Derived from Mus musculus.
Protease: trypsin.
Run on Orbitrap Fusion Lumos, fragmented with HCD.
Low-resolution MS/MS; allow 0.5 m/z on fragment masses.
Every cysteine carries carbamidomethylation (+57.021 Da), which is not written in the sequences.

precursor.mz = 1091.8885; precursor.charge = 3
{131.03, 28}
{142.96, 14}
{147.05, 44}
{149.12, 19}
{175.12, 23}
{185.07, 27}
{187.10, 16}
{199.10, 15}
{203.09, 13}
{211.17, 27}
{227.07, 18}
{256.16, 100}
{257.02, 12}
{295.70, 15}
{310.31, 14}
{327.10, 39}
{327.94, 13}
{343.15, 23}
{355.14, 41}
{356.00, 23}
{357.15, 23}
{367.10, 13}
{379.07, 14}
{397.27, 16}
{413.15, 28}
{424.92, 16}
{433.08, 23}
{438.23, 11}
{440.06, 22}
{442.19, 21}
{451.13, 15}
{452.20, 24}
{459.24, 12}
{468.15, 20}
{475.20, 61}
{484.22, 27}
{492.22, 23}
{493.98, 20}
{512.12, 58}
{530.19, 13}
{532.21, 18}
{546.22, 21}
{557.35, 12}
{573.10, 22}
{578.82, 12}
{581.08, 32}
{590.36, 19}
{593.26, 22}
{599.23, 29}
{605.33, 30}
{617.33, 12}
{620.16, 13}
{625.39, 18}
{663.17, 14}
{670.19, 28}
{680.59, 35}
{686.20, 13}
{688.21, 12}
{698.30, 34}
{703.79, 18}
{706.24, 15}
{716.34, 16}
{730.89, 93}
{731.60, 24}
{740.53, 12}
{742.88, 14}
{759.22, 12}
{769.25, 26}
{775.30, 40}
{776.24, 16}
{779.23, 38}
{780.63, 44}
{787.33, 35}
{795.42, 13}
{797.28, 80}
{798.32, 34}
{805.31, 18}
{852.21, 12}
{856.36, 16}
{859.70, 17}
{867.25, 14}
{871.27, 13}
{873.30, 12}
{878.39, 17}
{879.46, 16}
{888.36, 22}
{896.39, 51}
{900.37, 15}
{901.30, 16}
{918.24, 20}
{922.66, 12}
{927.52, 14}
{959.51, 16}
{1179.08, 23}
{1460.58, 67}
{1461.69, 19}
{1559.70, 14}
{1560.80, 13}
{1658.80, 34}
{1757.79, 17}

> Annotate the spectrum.
175.12 (y1), 475.20 (y4), 590.36 (y5), 295.70 (y5^2), 775.30 (y7), 888.36 (y8), 959.51 (y9), 1460.58 (y14), 730.89 (y14^2), 1559.70 (y15), 1658.80 (y16), 1757.79 (y17), 142.96 (b2), 256.16 (b3), 355.14 (b4), 442.19 (b5), 557.35 (b6), 805.31 (b8), 686.20 (b7-H2O), 787.33 (b8-H2O), 776.24 (y7 M+1), 1461.69 (y14 M+1), 1560.80 (y15 M+1)

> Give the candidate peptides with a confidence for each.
{"AALVSDFTLPEEGVSVVVPESSTALGQDGKDR": "99%"}

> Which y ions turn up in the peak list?
y1, y4, y5, y7, y8, y9, y14, y15, y16 and y17.

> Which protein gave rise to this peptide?
A-kinase anchor protein 13 (Akap13, E9Q394), residues 887 to 918.

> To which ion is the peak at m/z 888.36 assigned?
m/z 888.36 is labelled y8, which refers to the last 8 residues (LGQDGKDR), charge 1+.